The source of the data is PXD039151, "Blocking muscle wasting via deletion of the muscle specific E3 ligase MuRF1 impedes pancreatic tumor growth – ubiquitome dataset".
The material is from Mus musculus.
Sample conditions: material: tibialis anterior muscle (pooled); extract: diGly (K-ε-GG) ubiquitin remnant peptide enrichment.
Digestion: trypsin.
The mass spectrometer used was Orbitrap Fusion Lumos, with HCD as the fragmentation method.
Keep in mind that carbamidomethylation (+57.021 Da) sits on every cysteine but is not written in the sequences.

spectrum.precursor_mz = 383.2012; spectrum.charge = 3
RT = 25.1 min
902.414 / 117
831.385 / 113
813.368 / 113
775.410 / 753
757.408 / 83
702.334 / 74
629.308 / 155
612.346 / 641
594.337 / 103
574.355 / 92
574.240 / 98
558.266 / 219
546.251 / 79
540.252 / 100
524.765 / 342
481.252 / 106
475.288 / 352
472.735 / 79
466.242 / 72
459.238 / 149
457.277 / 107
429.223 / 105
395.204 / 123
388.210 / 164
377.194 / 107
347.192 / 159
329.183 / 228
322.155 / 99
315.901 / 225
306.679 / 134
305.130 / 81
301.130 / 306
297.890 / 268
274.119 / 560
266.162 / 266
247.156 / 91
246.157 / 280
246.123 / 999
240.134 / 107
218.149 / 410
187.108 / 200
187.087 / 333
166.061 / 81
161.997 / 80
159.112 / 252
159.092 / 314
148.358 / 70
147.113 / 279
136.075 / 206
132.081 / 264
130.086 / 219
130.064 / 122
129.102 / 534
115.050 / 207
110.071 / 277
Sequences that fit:
- VSWYHKEAK (99%)
Formula: C54H78N14O14
Precursor error: -0.4 ppm
Explained intensity: 73%
Bonds covered: 8 of 8
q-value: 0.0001
Neutral mass: 1146.582 Da
Residues whose order the peaks leave open: none
Peaks accounted for:
| m/z | ion |
|---|---|
| 147.11 | y1 |
| 218.15 | y2 |
| 347.19 | y3 |
| 475.29 | y4 |
| 612.35 | y5 |
| 306.68 | y5(2+) |
| 775.41 | y6 |
| 388.21 | y6(2+) |
| 481.25 | y7(2+) |
| 524.77 | y8(2+) |
| 187.11 | b2 |
| 129.10 | y1-18 |
| 130.09 | y1-17 |
| 329.18 | y3-18 |
| 457.28 | y4-18 |
| 594.34 | y5-18 |
| 757.41 | y6-18 |
| 472.74 | y7-17(2+) |
| 159.11 | a2 |
| 377.19 | p-18(3+) |
| 246.12 | internal-SW-28 |
| 266.16 | internal-HK |
| 274.12 | internal-SW |
| 301.13 | internal-YH |
| 395.20 | internal-HKE |
| 429.22 | internal-YHK |
| 466.24 | internal-HKEA |
| 558.27 | internal-YHKE |
| 574.24 | internal-SWYH |
| 110.07 | immonium H |
| 136.08 | immonium Y |
| 159.09 | immonium W |